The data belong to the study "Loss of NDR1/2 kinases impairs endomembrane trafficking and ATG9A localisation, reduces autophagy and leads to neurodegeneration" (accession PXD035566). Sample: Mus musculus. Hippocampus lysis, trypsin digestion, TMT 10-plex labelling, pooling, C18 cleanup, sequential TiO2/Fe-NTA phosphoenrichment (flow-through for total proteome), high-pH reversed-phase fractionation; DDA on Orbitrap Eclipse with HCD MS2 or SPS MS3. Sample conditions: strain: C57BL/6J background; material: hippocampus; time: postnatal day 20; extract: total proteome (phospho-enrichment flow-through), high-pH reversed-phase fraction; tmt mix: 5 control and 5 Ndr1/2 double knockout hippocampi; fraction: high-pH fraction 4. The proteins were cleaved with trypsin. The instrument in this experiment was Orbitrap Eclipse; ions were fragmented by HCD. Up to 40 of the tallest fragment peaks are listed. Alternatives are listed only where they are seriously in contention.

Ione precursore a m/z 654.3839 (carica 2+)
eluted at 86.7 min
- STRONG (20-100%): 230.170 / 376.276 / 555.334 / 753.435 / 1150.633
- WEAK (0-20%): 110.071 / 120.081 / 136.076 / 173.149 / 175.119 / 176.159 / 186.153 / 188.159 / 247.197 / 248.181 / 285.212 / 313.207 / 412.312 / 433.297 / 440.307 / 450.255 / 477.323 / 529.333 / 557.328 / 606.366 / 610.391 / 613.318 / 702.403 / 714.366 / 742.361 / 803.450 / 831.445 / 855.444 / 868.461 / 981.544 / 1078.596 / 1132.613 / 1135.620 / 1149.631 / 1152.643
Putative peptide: (+229.16)-PLDFETK(+229.16) (90%); alternatively (+229.16)-PIDFETK(+229.16) (5%)
I/L variants: identical fragment masses.
Modified residues: a TMT 6/10/11-plex tag on the N-terminus and a TMT 6/10/11-plex tag on K7 | Molecular formula: C55[13C]8H100N10[15N]2O17 | Error: -0.5 ppm | Explained intensity: 54% | Bond coverage: 6 of 6 | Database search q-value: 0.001 | Precursor neutral mass: 1306.753 Da | Order not shown by the fragments: none
What each peak is (top candidate): 376.28 (y1 +K(+229.16)), 477.32 (y2 +T), 606.37 (y3 +E), 753.44 (y4 +F), 868.46 (y5 +D), 981.54 (y6 +L), 440.31 (b2 +(+229.16)-PL), 555.33 (b3 +D), 702.40 (b4 +F), 831.45 (b5 +E), 412.31 (a2), 803.45 (a5), 120.08 (Imm-F), 230.17 (whole tag)